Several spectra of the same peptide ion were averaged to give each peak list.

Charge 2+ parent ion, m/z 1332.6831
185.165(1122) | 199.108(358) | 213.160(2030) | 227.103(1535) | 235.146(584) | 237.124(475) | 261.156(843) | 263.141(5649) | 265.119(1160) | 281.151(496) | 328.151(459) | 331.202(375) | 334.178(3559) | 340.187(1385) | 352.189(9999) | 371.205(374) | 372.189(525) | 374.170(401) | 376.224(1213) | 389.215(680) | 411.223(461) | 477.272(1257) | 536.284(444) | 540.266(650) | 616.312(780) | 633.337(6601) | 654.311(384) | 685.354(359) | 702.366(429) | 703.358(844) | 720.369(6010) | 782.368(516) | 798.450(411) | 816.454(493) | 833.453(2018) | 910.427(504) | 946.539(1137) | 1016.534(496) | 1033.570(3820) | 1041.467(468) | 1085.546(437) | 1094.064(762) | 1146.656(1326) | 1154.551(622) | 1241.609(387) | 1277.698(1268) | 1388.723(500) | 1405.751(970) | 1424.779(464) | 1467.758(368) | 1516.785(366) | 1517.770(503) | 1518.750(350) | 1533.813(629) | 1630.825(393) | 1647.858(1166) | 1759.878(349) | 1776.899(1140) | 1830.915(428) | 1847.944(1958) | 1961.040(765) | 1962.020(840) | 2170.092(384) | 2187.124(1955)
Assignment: VLYTPEIAEN(+0.98)QQMISLLSPFQNK
How sure: almost certain
Next best: none
PTMs: deamidation on N10; Molecular formula: C120H190N28O38S; Share of listed intensity explained: 58%; Bond coverage: 18 of 22; Source protein: Protein UshA (ushA, P07024); Order not fixed by the main ion series: V1-L2, P5-E6, A8-E9, N22-K23
Annotation:
185.165(1122) <a2> | 199.108(358) <int(TP)> | 213.160(2030) <b2> | 227.103(1535) <int(PE)> | 235.146(584) <unknown> | 237.124(475) <int(YT-CO)> | 261.156(843) <y2> | 263.141(5649) <unknown> | 265.119(1160) <int(YT)> | 281.151(496) <unknown> | 328.151(459) <int(TPE)> | 331.202(375) <unknown> | 334.178(3559) <unknown> | 340.187(1385) <int(PEI)> | 352.189(9999) <unknown> | 371.205(374) <y3-H2O> | 372.189(525) <y3-NH3> | 374.170(401) <unknown> | 376.224(1213) <b3> | 389.215(680) <y3> | 411.223(461) <int(PEIA)> | 477.272(1257) <b4> | 536.284(444) <y4> | 540.266(650) <int(PEIAE)> | 616.312(780) <y5-NH3> | 633.337(6601) <y5> | 654.311(384) <unknown> | 685.354(359) <b6-H2O> | 702.366(429) <y6-H2O> | 703.358(844) <unknown> | 720.369(6010) <y6> | 782.368(516) <unknown> | 798.450(411) <unknown> | 816.454(493) <b7> | 833.453(2018) <y7> | 910.427(504) <unknown> | 946.539(1137) <y8> | 1016.534(496) <b9> | 1033.570(3820) <y9> | 1041.467(468) <unknown> | 1085.546(437) <y19-H2O 2+> | 1094.064(762) <unknown> | 1146.656(1326) <y10> | 1154.551(622) <unknown> | 1241.609(387) <b11-H2O> | 1277.698(1268) <y11> | 1388.723(500) <y12-NH3> | 1405.751(970) <y12> | 1424.779(464) <unknown> | 1467.758(368) <unknown> | 1516.785(366) <y13-NH3> | 1517.770(503) <y13-NH3 iso1> | 1518.750(350) <y13-NH3 iso2> | 1533.813(629) <y13> | 1630.825(393) <y14-H2O> | 1647.858(1166) <unknown> | 1759.878(349) <y15-H2O> | 1776.899(1140) <unknown> | 1830.915(428) <y16-H2O> | 1847.944(1958) <unknown> | 1961.040(765) <unknown> | 1962.020(840) <y17> | 2170.092(384) <y19-H2O> | 2187.124(1955) <unknown>

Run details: The sample comes from Escherichia coli. The fragmentation method was HCD.